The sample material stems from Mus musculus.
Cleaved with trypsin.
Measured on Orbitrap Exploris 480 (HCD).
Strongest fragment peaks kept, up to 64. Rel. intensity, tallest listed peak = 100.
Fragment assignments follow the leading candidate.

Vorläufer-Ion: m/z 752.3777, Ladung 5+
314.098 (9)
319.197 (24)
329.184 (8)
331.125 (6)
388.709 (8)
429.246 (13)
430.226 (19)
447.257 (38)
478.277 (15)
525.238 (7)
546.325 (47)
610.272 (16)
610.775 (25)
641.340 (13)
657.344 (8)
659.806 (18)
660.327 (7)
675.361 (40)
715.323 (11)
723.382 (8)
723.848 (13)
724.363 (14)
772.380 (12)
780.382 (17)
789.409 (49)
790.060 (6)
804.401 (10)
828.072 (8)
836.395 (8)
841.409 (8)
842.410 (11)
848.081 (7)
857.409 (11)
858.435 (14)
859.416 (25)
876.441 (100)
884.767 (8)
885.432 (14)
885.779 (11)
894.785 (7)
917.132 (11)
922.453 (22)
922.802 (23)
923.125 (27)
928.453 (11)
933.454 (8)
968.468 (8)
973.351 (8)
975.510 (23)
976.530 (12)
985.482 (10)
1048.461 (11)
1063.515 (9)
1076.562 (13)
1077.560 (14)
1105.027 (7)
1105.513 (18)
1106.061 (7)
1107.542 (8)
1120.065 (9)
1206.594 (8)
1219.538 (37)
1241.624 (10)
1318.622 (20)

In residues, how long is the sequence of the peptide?
It has 33 residues.

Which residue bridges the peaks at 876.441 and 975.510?
The gap amounts to 99.069; the matching residue is valine (V) at residue mass 99.068.

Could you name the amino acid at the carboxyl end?
Lysine, symbol K.

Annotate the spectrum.
y3 at 319.197; y6-H2O++ at 329.184; internal QDS at 331.125; y4-H2O at 429.246; y4-NH3 at 430.226; y4 at 447.257; b4 at 478.277; y5 at 546.325; b10++ at 610.272; b5 at 641.340; y6-H2O at 657.344; b11++ at 659.806; y6 at 675.361; b12-NH3++ at 715.323; b12++ at 723.848; y7-NH3 at 772.380; b13++ at 780.382; y7 at 789.409; b6 at 804.401; b21+++ at 828.072; y8-H2O at 858.435; y8-NH3 at 859.416; y8 at 876.441; b23+++ at 894.785; b24+++ at 928.453; b7 at 933.454; y9 at 975.510; y27+++ at 985.482; b8 at 1048.461; b18++ at 1063.515; y10 at 1076.562; y10 isotope at 1077.560; b9 at 1105.513; b19++ at 1120.065; b10 at 1219.538; b21++ at 1241.624; b11 at 1318.622

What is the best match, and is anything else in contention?
IQVHYYEDGNVQLVSHKDIQDSLTVSNEVQTAK, probability 99%